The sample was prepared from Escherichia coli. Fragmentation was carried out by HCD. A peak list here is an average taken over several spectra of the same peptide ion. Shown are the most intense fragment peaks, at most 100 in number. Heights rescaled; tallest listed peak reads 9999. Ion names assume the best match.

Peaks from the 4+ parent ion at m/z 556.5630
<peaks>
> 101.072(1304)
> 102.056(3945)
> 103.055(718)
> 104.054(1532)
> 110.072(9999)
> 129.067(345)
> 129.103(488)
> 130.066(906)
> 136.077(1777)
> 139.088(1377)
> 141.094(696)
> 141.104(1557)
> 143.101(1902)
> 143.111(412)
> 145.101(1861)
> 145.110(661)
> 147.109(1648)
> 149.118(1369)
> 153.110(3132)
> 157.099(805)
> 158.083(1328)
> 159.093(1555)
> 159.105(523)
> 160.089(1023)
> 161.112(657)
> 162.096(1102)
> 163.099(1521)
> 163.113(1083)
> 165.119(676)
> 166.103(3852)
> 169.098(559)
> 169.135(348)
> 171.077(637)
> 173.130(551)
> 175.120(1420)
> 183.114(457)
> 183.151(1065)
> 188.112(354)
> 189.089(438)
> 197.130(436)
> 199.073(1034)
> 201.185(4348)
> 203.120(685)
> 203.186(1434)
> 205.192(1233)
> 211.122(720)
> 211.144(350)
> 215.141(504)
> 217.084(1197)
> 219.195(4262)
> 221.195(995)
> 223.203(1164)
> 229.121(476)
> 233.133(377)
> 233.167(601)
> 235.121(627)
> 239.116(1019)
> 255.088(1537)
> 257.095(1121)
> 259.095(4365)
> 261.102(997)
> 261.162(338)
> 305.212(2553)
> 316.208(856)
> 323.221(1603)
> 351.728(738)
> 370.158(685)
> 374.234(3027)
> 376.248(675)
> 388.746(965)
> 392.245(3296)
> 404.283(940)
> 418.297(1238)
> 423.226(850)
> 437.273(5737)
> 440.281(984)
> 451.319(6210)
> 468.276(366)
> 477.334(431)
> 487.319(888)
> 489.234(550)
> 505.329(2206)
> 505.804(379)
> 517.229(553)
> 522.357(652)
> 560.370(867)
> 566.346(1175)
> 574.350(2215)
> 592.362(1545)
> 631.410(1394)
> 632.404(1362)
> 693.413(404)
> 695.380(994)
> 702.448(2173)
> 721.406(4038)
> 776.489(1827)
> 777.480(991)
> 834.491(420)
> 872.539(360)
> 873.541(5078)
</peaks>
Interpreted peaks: 451.319 [y1 +K[iTRAQ8plex]]; 566.346 [y2 +D]; 776.489 [y4 +PL]; 388.746 [y4^2]; 873.541 [y5 +P]; 437.273 [y5^2]; 505.804 [y6^2 +H]; 695.380 [y9^2 +FMT]; 392.245 [b1 +[iTRAQ8plex]-S]; 505.329 [b2 +L]; 592.362 [b3 +S]; 721.406 [b4 +E]; 834.491 [b5 +L]; 487.319 [b2-18]; 574.350 [b3-18]; 477.334 [a2]; 693.413 [a4]; 370.158 [internal MTH]; 423.226 [internal PPLD]; 517.229 [internal FMTH]; 102.056 [immonium E]; 104.054 [immonium M]; 110.072 [immonium H]; 305.212 [whole tag]; 777.480 [y4 iso1]
Ranked matches:
1. [iTRAQ8plex]-SLSELFMTHPPLDK[iTRAQ8plex] 99%
Elemental formula: C87[13C]14H163N23[15N]2O28S
Calculated mass: 2222.2230 Da
Intensity explained: 40%
Backbone bonds with an ion: 10 of 13
Species: Escherichia coli
Residues whose order the peaks leave open: F6-T8, P11-L12